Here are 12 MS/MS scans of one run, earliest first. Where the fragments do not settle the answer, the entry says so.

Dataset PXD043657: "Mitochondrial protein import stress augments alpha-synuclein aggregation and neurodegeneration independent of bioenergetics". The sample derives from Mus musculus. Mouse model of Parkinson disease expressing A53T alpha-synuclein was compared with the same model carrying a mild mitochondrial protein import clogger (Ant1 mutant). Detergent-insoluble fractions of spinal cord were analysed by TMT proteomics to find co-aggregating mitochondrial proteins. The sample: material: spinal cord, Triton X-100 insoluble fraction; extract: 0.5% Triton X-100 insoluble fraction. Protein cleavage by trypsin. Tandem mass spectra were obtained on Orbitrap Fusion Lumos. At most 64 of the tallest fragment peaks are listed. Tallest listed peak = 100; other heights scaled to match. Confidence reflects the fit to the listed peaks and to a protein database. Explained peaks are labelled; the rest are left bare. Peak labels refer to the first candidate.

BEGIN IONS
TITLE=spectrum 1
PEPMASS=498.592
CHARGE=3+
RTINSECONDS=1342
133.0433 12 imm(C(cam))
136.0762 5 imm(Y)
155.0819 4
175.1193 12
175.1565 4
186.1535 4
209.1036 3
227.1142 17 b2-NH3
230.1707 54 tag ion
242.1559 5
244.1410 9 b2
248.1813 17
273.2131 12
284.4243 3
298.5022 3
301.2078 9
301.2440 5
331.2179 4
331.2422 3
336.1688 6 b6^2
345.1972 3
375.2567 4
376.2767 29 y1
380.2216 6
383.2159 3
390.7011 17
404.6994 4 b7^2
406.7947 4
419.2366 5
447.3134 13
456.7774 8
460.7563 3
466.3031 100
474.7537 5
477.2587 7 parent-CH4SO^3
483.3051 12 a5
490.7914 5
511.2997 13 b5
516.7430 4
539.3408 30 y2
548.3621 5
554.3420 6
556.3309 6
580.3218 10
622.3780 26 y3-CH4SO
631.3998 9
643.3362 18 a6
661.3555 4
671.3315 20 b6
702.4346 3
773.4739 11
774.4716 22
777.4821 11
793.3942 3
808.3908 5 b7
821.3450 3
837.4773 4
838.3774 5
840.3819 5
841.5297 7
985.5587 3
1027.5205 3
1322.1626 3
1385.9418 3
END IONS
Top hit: SRPGLC[Carbamidomethyl]HM[Oxidation]YK[TMT6plex]
Match confidence: 0.99
Taxon: Mus musculus; Neutral mass: 1492.754 Da; Residues whose order the peaks leave open: S1-R2, P3-L5

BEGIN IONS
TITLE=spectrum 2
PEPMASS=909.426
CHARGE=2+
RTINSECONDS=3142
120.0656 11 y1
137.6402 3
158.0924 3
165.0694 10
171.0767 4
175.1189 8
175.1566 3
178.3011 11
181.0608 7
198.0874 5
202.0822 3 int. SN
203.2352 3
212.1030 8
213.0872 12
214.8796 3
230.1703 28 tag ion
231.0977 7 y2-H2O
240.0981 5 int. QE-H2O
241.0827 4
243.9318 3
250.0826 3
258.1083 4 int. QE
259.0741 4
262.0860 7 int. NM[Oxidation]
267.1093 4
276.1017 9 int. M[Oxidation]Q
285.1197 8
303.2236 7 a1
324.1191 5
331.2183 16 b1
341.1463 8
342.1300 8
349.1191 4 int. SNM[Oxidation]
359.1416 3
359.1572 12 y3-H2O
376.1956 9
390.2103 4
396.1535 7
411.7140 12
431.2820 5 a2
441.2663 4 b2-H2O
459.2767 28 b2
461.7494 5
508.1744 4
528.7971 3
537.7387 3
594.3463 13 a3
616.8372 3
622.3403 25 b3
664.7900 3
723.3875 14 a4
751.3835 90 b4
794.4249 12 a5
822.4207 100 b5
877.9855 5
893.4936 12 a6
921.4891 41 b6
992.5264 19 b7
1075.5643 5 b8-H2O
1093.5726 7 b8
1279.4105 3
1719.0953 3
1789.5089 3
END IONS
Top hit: [TMT6plex]-TQYEAVATSNM[Oxidation]QET
Match confidence: 0.99
Taxon: Mus musculus; Neutral mass: 1816.837 Da; Cleavage: one end was not made by the enzyme; Residues whose order the peaks leave open: S9-E13

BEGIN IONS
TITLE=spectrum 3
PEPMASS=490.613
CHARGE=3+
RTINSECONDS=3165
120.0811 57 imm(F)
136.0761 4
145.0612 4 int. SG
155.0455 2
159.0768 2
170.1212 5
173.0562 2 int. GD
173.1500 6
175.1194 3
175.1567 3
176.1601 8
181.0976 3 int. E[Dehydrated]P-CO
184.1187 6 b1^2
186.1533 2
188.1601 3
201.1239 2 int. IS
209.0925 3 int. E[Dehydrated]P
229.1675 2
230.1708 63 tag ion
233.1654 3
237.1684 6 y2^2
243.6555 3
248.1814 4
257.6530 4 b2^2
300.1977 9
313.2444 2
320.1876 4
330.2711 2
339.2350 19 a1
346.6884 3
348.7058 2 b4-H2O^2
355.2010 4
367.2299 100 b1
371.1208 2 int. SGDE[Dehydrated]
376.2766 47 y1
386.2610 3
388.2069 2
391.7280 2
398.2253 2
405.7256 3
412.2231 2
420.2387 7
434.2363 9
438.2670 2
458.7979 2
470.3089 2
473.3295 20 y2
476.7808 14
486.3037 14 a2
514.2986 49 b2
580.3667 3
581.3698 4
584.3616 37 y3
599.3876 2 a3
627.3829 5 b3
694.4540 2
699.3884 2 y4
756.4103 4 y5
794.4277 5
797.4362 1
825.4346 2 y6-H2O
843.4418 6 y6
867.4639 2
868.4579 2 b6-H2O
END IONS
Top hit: [TMT6plex]-HFISGDE[Dehydrated]PK[TMT6plex]
Match confidence: 0.50
Not ruled out: [TMT6plex]-HFISGD[Dehydrated]EPK[TMT6plex] [0.25]; [TMT6plex]-HFIS[Dehydrated]GDEPK[TMT6plex] [0.15]
Taxon: Mus musculus; Neutral mass: 1468.817 Da

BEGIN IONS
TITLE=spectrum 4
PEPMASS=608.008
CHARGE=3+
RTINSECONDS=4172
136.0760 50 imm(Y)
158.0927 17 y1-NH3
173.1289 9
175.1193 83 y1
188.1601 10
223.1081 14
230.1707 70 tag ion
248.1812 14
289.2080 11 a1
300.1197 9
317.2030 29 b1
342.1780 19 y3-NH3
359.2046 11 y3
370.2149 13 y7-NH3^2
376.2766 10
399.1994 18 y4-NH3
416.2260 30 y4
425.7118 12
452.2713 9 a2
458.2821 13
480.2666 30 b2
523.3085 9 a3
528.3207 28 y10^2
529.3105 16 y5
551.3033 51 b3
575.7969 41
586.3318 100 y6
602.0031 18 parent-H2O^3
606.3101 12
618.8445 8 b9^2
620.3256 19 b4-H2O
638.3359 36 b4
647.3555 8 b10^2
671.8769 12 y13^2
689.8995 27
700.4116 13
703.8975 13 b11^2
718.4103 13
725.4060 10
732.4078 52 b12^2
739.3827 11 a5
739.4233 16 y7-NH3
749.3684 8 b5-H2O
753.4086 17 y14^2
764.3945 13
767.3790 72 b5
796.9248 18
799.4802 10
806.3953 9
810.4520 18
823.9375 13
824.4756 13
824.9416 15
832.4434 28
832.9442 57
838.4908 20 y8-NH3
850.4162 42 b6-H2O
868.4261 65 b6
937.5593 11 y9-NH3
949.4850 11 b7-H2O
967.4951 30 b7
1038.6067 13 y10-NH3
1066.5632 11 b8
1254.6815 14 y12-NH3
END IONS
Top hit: [TMT6plex]-SYASETVVR[Methyl]GLGPSR
Match confidence: 0.90
Taxon: Mus musculus; Neutral mass: 1821.002 Da; Residues whose order the peaks leave open: P13-S14

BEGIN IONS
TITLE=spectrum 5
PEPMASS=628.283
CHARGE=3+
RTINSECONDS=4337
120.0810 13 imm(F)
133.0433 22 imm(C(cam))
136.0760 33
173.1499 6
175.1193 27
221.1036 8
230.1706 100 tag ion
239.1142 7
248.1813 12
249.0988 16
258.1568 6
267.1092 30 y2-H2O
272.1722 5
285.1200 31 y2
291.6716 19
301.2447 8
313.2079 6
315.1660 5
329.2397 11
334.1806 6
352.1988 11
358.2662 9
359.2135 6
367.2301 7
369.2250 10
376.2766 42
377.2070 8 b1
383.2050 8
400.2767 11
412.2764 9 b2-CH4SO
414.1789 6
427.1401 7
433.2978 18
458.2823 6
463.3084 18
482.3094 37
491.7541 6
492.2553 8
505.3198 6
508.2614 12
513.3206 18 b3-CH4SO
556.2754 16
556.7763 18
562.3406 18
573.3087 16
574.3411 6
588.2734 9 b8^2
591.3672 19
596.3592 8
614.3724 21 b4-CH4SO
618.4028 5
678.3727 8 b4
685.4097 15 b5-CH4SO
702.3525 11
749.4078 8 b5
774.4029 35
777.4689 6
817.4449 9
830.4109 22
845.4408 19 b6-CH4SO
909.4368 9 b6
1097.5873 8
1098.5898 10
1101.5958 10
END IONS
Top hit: [TMT6plex]-M[Oxidation]VTTAC[Carbamidomethyl]HEFFEHE
Match confidence: 0.70
Neutral mass: 1881.827 Da

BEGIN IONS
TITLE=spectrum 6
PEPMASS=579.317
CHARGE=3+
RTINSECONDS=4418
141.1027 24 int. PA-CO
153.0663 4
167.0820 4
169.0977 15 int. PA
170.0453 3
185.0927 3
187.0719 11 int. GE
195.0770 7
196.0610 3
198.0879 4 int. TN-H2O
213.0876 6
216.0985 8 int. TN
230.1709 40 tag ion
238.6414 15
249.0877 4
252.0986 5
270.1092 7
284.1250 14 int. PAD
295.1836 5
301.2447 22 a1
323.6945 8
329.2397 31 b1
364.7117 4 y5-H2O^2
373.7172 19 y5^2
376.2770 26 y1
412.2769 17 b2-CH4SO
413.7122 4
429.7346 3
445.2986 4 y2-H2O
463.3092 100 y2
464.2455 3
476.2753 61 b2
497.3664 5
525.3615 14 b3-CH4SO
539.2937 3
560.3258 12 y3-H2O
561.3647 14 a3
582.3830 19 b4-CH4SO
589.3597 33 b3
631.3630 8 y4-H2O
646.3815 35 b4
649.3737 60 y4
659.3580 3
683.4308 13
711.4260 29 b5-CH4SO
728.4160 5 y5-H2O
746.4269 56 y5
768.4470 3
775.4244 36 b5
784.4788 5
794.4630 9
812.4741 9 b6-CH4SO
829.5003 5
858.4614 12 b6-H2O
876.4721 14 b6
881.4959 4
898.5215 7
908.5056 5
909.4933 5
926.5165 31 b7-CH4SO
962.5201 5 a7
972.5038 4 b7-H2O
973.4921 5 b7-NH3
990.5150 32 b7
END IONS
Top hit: [TMT6plex]-VM[Oxidation]LGETNPADSK[TMT6plex]
Match confidence: 0.99
Neutral mass: 1734.929 Da; Residues whose order the peaks leave open: A9-D10

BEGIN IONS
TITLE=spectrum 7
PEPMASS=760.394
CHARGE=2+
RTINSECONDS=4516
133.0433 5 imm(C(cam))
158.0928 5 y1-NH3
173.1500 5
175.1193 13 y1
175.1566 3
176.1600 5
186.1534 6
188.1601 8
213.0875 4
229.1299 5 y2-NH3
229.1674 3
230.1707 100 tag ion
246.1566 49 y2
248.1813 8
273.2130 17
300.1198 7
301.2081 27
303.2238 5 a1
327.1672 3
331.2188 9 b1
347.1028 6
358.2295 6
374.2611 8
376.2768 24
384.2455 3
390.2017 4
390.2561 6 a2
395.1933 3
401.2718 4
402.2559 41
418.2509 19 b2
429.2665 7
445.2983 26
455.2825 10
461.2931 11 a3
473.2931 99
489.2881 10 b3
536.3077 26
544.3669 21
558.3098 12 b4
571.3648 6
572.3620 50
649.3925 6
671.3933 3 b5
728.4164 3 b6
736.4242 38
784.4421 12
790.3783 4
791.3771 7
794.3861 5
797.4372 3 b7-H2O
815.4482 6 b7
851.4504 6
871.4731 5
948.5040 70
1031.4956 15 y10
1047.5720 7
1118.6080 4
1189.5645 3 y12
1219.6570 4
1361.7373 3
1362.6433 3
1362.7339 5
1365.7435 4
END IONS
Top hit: [TMT6plex]-TSAS[Dehydrated]IGSLC[Carbamidomethyl]ADAR
Match confidence: 0.85
Taxon: Mus musculus; Neutral mass: 1518.773 Da; Residues whose order the peaks leave open: L8-D11

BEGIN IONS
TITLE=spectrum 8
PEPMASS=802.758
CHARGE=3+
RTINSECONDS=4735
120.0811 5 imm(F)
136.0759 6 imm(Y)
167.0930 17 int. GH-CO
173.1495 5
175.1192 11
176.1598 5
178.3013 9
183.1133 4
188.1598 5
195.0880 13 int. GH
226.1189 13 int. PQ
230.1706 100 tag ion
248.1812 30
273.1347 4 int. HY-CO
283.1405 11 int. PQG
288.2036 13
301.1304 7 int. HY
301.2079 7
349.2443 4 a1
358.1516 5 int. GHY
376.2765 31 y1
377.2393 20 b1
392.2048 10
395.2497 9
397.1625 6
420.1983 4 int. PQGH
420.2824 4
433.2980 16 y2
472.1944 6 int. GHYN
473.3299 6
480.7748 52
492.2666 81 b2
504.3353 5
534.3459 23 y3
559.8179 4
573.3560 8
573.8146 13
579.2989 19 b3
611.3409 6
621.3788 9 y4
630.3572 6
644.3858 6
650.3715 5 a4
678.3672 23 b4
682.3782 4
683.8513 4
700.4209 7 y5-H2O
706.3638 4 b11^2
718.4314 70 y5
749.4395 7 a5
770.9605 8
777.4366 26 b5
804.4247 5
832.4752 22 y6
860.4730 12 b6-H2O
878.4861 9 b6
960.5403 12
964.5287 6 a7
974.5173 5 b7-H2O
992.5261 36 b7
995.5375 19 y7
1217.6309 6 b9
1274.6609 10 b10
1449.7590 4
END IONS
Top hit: [TMT6plex]-FN[Deamidated]SVVTNPQGHYNPSTGK[TMT6plex]
Match confidence: 0.99
Neutral mass: 2405.252 Da; Residues whose order the peaks leave open: P8-Q9

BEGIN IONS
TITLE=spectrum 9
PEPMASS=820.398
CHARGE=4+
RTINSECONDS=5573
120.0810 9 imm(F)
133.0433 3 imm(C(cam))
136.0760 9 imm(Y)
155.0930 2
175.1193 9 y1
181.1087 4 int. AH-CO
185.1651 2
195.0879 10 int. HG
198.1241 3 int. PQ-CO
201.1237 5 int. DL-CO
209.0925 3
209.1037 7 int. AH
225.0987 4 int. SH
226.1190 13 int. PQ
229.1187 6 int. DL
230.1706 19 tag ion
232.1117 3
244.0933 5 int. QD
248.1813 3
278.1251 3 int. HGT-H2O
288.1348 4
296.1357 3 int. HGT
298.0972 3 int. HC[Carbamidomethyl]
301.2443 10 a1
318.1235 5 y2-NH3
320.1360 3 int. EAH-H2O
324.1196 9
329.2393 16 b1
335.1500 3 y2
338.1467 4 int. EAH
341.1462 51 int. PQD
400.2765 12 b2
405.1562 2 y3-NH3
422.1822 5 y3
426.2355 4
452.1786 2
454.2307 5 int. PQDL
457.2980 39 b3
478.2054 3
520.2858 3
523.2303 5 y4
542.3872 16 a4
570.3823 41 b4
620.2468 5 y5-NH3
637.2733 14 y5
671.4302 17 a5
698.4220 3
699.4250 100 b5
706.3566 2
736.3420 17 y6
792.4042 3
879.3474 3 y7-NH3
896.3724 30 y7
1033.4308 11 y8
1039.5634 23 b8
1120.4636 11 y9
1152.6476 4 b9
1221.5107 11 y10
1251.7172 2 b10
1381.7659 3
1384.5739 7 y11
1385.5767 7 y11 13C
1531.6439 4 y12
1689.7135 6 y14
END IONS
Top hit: [TMT6plex]-VAGLEPQDLVEAHGTFYTSHC[Carbamidomethyl]VNTSC[Carbamidomethyl]R with an M+1 precursor
Match confidence: 0.99
Taxon: Mus musculus; Neutral mass: 3277.563 Da (M+1 peak); Residues whose order the peaks leave open: P6-D8, E11-H13, G14-T15

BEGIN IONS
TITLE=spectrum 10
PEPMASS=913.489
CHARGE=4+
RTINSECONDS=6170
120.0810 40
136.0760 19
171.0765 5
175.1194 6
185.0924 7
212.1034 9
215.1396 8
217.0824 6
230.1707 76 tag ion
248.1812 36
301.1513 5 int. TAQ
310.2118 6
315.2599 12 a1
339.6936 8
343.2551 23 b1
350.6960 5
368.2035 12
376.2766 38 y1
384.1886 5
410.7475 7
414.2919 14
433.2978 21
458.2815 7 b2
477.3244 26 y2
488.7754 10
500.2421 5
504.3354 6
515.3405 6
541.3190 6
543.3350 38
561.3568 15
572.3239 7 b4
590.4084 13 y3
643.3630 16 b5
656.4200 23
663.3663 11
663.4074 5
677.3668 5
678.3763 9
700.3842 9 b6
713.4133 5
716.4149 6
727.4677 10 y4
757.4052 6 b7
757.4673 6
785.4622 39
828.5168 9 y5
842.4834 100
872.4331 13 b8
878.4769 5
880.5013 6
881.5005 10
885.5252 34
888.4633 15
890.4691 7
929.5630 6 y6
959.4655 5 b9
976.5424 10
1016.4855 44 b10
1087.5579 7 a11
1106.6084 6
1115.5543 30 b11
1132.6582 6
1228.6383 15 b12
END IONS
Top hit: [TMT6plex]-IDGGAGGDSGVLLTAQTITSESASTTTTTHITK[TMT6plex] with an M+1 precursor
Match confidence: 0.98
Taxon: Mus musculus; Neutral mass: 3649.927 Da (M+1 peak); Residues whose order the peaks leave open: L13-T27

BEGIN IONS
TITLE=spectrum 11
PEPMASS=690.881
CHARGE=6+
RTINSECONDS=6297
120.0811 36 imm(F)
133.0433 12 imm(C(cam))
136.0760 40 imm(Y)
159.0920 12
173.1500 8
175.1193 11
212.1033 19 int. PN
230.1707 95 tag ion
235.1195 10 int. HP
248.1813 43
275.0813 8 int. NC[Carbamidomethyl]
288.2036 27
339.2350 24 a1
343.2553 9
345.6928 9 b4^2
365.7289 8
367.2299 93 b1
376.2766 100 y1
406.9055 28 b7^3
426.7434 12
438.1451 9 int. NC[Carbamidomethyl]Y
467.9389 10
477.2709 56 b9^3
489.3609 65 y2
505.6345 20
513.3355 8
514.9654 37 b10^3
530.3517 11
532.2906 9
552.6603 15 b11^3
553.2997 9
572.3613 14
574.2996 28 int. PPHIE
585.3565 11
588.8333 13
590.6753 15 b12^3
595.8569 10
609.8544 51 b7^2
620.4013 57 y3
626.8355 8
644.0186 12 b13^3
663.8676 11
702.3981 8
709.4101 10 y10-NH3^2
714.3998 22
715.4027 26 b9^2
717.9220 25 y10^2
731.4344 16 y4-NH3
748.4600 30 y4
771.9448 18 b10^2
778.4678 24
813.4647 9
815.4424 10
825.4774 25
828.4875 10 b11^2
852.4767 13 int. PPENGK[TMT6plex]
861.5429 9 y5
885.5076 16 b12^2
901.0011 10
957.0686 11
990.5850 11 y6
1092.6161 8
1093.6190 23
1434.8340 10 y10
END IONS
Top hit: [TMT6plex]-HPPENGK[TMT6plex]PNILNC[Carbamidomethyl]YVTQFHPPHIEIQMLK[TMT6plex] with an M+1 precursor
Match confidence: 0.99
Taxon: Mus musculus; Neutral mass: 4139.242 Da (M+1 peak); Residues whose order the peaks leave open: P2-E4, N5-K7, P8-N9, Y14-H19, P20-I23

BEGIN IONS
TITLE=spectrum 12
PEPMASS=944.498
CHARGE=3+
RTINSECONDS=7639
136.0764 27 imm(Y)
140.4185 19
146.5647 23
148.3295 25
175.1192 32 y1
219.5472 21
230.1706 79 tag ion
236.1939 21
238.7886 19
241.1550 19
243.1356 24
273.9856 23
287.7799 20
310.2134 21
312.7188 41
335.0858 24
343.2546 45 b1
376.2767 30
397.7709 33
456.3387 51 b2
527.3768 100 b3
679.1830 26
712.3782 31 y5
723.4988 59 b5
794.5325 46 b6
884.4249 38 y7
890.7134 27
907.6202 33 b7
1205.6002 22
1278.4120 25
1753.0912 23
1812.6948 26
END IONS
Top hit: [TMT6plex]-LLAPVALTC[Carbamidomethyl]GSDGSLYVGDFNYIR with an M+1 precursor
Match confidence: 0.90
Taxon: Mus musculus; Neutral mass: 2830.472 Da (M+1 peak); Residues whose order the peaks leave open: P4-V5, T8-V17, G18-D19, F20-I23